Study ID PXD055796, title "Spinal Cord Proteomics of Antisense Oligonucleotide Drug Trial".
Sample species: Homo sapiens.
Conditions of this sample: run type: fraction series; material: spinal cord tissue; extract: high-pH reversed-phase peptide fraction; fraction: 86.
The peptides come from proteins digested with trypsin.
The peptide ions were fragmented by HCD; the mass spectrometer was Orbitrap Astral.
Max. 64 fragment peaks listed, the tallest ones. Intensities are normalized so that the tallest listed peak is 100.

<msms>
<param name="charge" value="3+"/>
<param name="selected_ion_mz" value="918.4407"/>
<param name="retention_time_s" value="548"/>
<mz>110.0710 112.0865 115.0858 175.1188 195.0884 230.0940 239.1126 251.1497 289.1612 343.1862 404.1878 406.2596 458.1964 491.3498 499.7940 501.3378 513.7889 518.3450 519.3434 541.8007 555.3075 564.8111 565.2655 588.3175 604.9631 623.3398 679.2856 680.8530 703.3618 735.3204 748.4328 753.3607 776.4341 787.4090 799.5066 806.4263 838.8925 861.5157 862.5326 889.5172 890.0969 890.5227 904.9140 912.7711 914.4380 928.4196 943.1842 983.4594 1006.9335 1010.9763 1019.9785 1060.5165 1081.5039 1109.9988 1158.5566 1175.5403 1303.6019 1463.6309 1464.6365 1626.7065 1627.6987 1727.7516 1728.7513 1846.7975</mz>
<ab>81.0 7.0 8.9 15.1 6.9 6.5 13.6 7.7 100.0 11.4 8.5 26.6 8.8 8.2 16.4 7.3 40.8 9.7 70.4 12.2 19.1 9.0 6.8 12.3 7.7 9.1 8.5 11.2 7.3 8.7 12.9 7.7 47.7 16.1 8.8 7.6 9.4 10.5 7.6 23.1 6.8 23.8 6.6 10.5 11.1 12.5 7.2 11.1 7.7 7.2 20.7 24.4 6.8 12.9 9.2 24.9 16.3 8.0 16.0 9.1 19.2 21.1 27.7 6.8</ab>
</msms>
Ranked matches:
1. (tmtpro)-TLPC(cam)LHTYC(cam)QDC(cam)LAQLADGGR [0.99]
Calculated mass: 2752.3056 Da; Backbone bonds with an ion: 15 of 20; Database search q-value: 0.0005; Protein: E3 ubiquitin-protein ligase TRIM56 (TRIM56, Q9BRZ2); Residues: 33-53; Measured neutral mass: 2752.300 Da
Identified fragments:
m/z 175.12: y1
m/z 289.16: y3
m/z 404.19: y4
m/z 588.32: y6
m/z 787.41: y8
m/z 1060.52: y10
m/z 1175.54: y11
m/z 1303.60: y12
m/z 1463.63: y13
m/z 1626.71: y14
m/z 1727.75: y15
m/z 406.26: b1
m/z 519.34: b2
m/z 776.43: b4
m/z 889.52: b5
m/z 513.79: b6++
m/z 458.20: y5-NH3
m/z 1846.80: y16-H2O
m/z 501.34: b2-H2O
m/z 555.31: b7-H2O++
m/z 838.89: b11-NH3++
m/z 1010.98: b14-NH3++
m/z 491.35: a2
m/z 748.43: a4
m/z 861.52: a5
m/z 912.77: precursor-NH3+++
m/z 239.11: int(HT)
m/z 251.15: int(LH)
m/z 110.07: imm H
m/z 112.09: imm R-NH3
m/z 890.52: b5 iso1
m/z 1728.75: y15 iso1